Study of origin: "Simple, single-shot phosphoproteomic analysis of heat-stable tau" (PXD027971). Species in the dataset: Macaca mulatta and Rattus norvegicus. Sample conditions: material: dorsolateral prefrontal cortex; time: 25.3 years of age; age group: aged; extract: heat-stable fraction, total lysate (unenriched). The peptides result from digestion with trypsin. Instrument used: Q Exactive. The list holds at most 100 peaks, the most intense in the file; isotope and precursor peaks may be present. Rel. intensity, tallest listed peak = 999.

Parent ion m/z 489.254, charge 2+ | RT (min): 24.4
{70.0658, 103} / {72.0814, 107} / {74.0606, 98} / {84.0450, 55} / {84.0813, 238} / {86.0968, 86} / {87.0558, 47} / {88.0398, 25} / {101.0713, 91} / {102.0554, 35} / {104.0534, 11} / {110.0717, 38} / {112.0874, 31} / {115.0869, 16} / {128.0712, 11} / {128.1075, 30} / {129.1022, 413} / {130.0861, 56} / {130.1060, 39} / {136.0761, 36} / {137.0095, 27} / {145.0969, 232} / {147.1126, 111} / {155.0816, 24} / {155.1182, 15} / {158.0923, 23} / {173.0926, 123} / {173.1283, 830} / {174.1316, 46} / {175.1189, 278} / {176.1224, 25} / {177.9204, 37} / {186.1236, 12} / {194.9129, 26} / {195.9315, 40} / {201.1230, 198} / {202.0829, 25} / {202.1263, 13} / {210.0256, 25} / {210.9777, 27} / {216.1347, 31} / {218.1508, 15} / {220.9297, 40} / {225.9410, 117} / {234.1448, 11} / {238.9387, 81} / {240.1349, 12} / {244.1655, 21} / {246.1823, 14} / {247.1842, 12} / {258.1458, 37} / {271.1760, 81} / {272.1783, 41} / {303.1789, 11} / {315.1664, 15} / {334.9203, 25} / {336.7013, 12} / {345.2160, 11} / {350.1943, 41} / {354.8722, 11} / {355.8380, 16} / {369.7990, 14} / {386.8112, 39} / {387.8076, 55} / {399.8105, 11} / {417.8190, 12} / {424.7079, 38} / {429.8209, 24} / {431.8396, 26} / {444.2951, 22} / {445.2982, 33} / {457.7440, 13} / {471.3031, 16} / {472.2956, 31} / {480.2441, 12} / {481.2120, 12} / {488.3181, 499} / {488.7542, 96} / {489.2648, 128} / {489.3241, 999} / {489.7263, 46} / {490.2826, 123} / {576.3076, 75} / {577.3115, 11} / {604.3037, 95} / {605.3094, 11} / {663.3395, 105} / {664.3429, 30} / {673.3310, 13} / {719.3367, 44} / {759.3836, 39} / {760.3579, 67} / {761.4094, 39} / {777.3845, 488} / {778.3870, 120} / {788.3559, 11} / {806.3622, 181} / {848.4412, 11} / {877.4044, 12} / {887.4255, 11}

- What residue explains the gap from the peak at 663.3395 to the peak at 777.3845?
  The step is 114.0450; asparagine (N) has residue mass 114.0429 and matches it.

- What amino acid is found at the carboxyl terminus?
  Arginine, symbol R.

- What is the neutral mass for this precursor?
  From (m/z − 1.00728) × 2 we get 976.493 Da.

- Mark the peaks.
  V immonium (72.08); a1 (74.06); N immonium (87.06); R-NH3 immonium (112.09); y1-NH3 (158.09); a2 (173.13); a2 iso1 (174.13); y1 (175.12); y1 iso1 (176.12); b2 (201.12); b2 iso1 (202.13); b3 (315.17); p-H2O++ (480.24); y5 (576.31); y5 iso1 (577.31); y6 (663.34); y6 iso1 (664.34); y7-NH3 (760.36); y7 (777.38); y7 iso1 (778.39)

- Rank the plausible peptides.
  TVNSSTNVR
Reliability: 0.98

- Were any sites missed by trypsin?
  Zero missed sites.